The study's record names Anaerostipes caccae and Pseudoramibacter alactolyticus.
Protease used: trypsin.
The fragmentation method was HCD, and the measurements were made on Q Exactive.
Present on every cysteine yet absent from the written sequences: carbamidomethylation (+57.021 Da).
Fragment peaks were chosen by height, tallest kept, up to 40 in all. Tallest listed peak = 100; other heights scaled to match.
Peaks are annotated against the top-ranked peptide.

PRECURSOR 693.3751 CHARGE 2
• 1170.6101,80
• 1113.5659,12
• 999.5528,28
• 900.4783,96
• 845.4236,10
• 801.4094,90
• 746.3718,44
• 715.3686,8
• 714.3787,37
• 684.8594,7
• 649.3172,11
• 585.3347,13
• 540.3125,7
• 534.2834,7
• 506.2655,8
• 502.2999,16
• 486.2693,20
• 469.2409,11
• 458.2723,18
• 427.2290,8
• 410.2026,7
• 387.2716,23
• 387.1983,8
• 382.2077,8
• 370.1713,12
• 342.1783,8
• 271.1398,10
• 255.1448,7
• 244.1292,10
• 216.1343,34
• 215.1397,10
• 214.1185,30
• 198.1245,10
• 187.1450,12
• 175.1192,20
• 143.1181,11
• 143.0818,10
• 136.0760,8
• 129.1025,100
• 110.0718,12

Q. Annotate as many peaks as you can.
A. y1 +R at 175.1192 | y3 +LV at 387.2716 | y4 +D at 502.2999 | y6 +PD at 714.3787 | y7 +S at 801.4094 | y8 +V at 900.4783 | y9 +V at 999.5528 | y11 +GN at 1170.6101 | b2 +SK at 216.1343 | b4 +GN at 387.1983 | b5 +V at 486.2693 | b6 +V at 585.3347 | b2-H2O at 198.1245 | b3-H2O at 255.1448 | b4-NH3 at 370.1713 | b5-NH3 at 469.2409 | a5 at 458.2723 | precursor-NH3 2+ at 684.8594 | int(NV) at 214.1185 | int(GNV) at 271.1398

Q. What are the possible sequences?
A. SKGNVVSPDDLVR (very strong)

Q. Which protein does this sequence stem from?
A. Leucine--tRNA ligase (leuS, B0MC69, Anaerostipes caccae), residues 587 to 599.